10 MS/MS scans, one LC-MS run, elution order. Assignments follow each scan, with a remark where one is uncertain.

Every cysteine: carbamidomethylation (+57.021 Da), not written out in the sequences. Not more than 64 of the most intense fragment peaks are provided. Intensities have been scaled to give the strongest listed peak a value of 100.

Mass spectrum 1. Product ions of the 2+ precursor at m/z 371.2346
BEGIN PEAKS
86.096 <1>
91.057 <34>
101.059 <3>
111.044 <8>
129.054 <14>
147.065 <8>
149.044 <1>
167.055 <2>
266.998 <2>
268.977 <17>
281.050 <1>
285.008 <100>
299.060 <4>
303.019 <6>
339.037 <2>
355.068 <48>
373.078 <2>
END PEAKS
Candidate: TPLAAIR
Confidence: tentative
Runners-up: -
Measured neutral mass: 740.455 Da
Identified fragments:
immonium L/I 86.096

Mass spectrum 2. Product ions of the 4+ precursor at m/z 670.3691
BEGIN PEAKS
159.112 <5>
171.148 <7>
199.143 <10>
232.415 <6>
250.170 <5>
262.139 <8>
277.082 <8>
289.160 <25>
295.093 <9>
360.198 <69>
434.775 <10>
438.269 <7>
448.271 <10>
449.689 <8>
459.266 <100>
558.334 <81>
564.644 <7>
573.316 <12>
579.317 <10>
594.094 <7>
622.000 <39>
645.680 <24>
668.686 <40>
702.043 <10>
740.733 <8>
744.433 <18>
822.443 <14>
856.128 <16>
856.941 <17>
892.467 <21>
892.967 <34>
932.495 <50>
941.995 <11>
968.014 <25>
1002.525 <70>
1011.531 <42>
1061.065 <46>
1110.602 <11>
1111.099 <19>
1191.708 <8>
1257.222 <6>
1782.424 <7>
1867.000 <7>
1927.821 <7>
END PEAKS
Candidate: ITKREPAVAGDRPELTEASVVVAGGR
Confidence: fairly confident
Runners-up: -
Share of listed intensity explained: 78%
Bond coverage: 11 of 25
Measured neutral mass: 2677.447 Da
Identified fragments:
int(VV-28) 171.148
int(VV) 199.143
b4^2 250.170
y3 289.160
y4 360.198
b8^2 448.271
y5 459.266
y6 558.334
b17^3 622.000
b18^3 645.680
b21^3 740.733
y8 744.433
y17^2 856.941
y18^2 892.467
y18^2 iso1 892.967
b17^2 932.495
y19^2 941.995
b18^2 968.014
b19-18^2 1002.525
b19^2 1011.531
b20^2 1061.065
b21^2 1110.602
b21^2 iso1 1111.099

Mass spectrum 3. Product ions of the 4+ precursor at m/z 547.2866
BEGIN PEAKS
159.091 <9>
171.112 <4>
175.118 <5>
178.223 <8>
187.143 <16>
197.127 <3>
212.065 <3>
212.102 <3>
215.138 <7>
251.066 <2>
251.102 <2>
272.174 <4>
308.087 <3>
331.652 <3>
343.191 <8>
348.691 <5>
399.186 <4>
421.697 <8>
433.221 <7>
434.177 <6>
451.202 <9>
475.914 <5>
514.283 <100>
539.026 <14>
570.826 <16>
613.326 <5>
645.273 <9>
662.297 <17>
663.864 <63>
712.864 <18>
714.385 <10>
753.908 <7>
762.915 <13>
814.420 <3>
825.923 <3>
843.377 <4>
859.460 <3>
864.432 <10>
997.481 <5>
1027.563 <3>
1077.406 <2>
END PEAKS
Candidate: QGHGAPNPTWIPVGNEVTRR
Confidence: fairly confident
Runners-up: -
Share of listed intensity explained: 70%
Bond coverage: 7 of 19
Measured neutral mass: 2185.117 Da
Identified fragments:
immonium W 159.091
y1 175.118
int(PV) 197.127
int(PN) 212.102
b7^2 331.652
y9^3 343.191
b9-18^2 421.697
b5-17 434.177
b5 451.202
y9^2 514.283
y10^2 570.826
b7-17 645.273
b7 662.297
y11^2 663.864
y12^2 714.385
y13-18^2 753.908
y13^2 762.915
y7-17 814.420
b9-17 843.377
y15-18^2 859.460
y9 1027.563

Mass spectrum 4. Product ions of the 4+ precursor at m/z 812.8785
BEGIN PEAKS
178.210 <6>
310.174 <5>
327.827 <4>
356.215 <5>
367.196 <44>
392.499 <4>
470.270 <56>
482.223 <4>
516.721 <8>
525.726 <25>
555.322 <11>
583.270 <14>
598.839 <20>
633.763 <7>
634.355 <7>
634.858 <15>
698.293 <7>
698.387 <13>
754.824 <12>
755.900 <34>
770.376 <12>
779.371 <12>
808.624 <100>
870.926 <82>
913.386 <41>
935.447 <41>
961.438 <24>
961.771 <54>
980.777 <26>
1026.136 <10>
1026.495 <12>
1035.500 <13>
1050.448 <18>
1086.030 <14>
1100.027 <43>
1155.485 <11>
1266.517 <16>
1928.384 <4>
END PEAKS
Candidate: LAVRDRIDSGLAQDDDELSEHTNDTDGYK
Confidence: confident
Runners-up: -
Share of listed intensity explained: 89%
Bond coverage: 18 of 28
Measured neutral mass: 3247.485 Da
Identified fragments:
y2 310.174
b6^2 356.215
y3 367.196
b8^2 470.270
y4 482.223
y9-18^2 516.721
y9^2 525.726
b5 555.322
y5 583.270
b11^2 598.839
y11^2 633.763
b12^2 634.355
y6 698.293
b13^2 698.387
y13^2 754.824
b14^2 755.900
b21^3 779.371
precursor-17^4 808.624
b16^2 870.926
y8 913.386
b17^2 935.447
b26^3 961.438
b26^3 iso1 961.771
b19-18^2 1026.495
b19^2 1035.500
y9 1050.448
b20^2 1100.027
y21^2 1155.485
y11 1266.517

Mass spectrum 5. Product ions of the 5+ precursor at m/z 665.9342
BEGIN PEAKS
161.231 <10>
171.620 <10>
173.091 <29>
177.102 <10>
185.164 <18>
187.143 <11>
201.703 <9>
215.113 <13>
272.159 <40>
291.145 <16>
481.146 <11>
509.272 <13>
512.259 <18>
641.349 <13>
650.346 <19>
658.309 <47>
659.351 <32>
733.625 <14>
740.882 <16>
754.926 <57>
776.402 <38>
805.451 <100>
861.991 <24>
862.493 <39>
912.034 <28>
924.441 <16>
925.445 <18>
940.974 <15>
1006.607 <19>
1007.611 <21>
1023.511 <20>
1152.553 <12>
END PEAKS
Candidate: AQRPGVGVGGHISTYASSATLYEVGFNHFFR
Confidence: tentative
Runners-up: -
Measured neutral mass: 3324.635 Da
Identified fragments:
y8^2 512.259
b14-18^2 650.346
y10^2 658.309
b14^2 659.351
b15^2 740.882
b16^2 776.402
y7 924.441
y7 iso1 925.445
y8 1023.511
y9 1152.553

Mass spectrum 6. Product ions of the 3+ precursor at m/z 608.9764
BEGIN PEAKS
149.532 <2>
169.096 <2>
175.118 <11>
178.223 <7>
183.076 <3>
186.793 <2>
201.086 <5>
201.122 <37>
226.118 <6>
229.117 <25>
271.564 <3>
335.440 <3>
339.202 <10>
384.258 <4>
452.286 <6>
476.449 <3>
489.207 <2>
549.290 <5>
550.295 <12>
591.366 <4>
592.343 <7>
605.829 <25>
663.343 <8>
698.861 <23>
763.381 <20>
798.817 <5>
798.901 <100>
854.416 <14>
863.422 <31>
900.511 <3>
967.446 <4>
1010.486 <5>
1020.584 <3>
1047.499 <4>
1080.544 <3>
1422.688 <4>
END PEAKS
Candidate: VEAEADLLYRDFVER
Confidence: confident
Runners-up: -
Share of listed intensity explained: 80%
Bond coverage: 10 of 14
Measured neutral mass: 1823.907 Da
Identified fragments:
y1 175.118
int(EA-18) 183.076
int(EA) 201.086
a2 201.122
b2 229.117
y8^2 549.290
y4 550.295
y9^2 605.829
y10^2 663.343
y11^2 698.861
y12^2 763.381
y13^2 798.901
y14-18^2 854.416
y14^2 863.422
y8-17 1080.544
b12 1422.688

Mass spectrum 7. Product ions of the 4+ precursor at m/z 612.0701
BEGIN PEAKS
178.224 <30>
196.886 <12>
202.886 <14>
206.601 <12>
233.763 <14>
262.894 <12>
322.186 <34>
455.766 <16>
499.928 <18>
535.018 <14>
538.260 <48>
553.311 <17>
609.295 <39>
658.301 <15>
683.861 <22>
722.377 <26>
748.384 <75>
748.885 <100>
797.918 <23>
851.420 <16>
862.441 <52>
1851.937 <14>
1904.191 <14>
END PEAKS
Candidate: YAIEHWTRLPVEVELASEFR
Confidence: fairly confident
Runners-up: -
Share of listed intensity explained: 68%
Bond coverage: 7 of 19
Measured neutral mass: 2444.251 Da
Identified fragments:
y2 322.186
y4 538.260
y5 609.295
b11^2 683.861
y6 722.377
b12^2 748.384
b12^2 iso1 748.885
b13^2 797.918
y7 851.420
b14^2 862.441

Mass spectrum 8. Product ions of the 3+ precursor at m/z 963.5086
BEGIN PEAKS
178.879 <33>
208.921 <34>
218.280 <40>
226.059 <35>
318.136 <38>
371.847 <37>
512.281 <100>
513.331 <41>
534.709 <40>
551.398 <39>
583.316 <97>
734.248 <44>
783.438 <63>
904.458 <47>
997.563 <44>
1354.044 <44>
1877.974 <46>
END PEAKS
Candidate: VVDAGLVHGDPVDFAANTLTIVTAPGNPK
Confidence: tentative
Runners-up: -
Measured neutral mass: 2887.504 Da
Identified fragments:
y5 512.281
y6 583.316
y8 783.438
y10 997.563

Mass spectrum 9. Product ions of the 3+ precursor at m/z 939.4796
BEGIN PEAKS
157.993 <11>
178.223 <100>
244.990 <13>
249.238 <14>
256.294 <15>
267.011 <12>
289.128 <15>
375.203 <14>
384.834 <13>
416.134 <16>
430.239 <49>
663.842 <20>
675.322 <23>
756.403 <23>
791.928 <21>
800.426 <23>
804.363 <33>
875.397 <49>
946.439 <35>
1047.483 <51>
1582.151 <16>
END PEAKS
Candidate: QFVAAINDRLTDLAAAVTAAENMPSAR
Confidence: fairly confident
Runners-up: -
Share of listed intensity explained: 53%
Bond coverage: 8 of 26
Measured neutral mass: 2815.417 Da
Identified fragments:
b3 375.203
y4 430.239
b12-18^2 663.842
y6 675.322
b15^2 800.426
y7 804.363
y8 875.397
y9 946.439
y10 1047.483

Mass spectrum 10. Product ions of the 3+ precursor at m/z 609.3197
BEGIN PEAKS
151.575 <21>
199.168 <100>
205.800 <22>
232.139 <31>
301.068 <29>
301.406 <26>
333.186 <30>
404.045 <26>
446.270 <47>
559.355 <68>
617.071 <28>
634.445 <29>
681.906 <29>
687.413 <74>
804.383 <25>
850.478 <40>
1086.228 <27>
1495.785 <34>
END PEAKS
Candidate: ADQYALAATAYQLLTGR
Confidence: fairly confident
Runners-up: -
Share of listed intensity explained: 46%
Bond coverage: 7 of 16
Measured neutral mass: 1824.937 Da
Identified fragments:
y2 232.139
y3 333.186
y4 446.270
y5 559.355
y6 687.413
b8 804.383
y7 850.478

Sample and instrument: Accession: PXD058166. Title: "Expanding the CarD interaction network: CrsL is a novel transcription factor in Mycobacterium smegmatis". Taxon: Mycolicibacterium smegmatis. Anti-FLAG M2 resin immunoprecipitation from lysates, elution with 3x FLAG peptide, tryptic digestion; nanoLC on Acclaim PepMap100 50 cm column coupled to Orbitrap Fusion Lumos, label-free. Conditions of this sample: material: cells; genotype: CarD-FLAG; treatment: anhydrotetracycline induction; dose: 1 ng/mL anhydrotetracycline; time: stationary phase (24 h); medium: Middlebrook 7H9 with 0.2% glycerol and 0.05% Tween 80; extract: anti-FLAG immunoprecipitation eluate. Protein digestion was performed with trypsin. The measurements used Orbitrap Fusion Lumos as the mass spectrometer and HCD for fragmentation.